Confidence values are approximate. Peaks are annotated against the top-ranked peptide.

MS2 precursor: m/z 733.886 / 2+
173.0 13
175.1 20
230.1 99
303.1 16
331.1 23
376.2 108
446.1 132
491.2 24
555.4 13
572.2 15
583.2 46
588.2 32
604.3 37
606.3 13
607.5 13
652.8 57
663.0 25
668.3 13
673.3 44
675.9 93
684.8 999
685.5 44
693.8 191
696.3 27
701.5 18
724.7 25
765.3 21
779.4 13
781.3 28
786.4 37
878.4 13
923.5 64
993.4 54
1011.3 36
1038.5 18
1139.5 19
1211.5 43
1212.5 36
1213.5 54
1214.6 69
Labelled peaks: {"303.1": "a1", "331.1": "b1", "376.2": "y1", "446.1": "b2", "491.2": "y2", "583.2": "b3", "604.3": "y3", "673.3": "y4-H3PO4", "684.8": "parent-H3PO4 2+", "696.3": "b4", "765.3": "b5-H3PO4", "786.4": "y5-H3PO4", "878.4": "b6-H3PO4", "923.5": "y6-H3PO4", "993.4": "b7-H3PO4", "1038.5": "y7-H3PO4"}
Best candidate: (+229.16)-TDHLS(+79.97)LDK(+229.16)
Confidence in the match: 99%
Lower-ranked matches: none close
Mods: a TMT 6/10/11-plex tag on the N-terminus, phosphorylation on S5 and a TMT 6/10/11-plex tag on K8
Calculated mass: 1465.7584 Da
Explained intensity: 63%
Protein match: Arf-GAP with SH3 domain, ANK repeat and PH domain-containing protein 1 (ASAP1, Q9ULH1)
Measured neutral mass: 1465.757 Da
Stretches of unproven order: none

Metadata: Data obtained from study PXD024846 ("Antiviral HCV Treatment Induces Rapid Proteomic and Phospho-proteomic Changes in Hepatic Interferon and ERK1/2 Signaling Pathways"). The origin of the sample is Homo sapiens. Experimental condition: material: liver biopsy; clinical group: chronic hepatitis C virus infection; treatment: before and after direct-acting antiviral therapy mixed in TMT plex. Measured on Orbitrap Fusion. Fragment tolerance: 0.5 m/z.